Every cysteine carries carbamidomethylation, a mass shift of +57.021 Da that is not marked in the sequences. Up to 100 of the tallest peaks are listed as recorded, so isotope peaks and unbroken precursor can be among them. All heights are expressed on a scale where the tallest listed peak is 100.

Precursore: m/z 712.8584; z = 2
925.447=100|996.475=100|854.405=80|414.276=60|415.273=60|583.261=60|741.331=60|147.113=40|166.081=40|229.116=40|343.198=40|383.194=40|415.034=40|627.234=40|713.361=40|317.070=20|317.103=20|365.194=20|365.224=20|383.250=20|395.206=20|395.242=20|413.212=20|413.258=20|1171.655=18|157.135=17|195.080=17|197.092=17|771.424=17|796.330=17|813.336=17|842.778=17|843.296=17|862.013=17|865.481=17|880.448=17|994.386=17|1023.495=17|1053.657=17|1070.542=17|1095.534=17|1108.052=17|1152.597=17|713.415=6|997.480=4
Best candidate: LDTVAALSAFCEK - 99%
Molecular formula: C62H101N15O21S | Theoretical neutral mass: 1423.7017 Da | Mass error: +0.4 ppm | Source protein: Dihydrodipicolinate reductase-like protein CRR1, chloroplastic isoform X1 (LOC101508221, A0A1S2XYT7) | Taxon: Cicer arietinum | Residues the ladder does not order: L1-D2, F10-E12
Annotation:
147.11,y1
583.26,y4
741.33,y6
854.41,y7
925.45,y8
996.48,y9
1095.53,y10
229.12,b2
771.42,b8
343.20,internal TVAA
997.48,y9+i

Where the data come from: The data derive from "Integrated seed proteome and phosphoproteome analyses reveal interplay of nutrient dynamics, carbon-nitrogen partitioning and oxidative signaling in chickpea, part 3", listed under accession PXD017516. Sampled organism(s): Cicer arietinum. The digestion used trypsin. Mass spectrometer: TripleTOF 6600.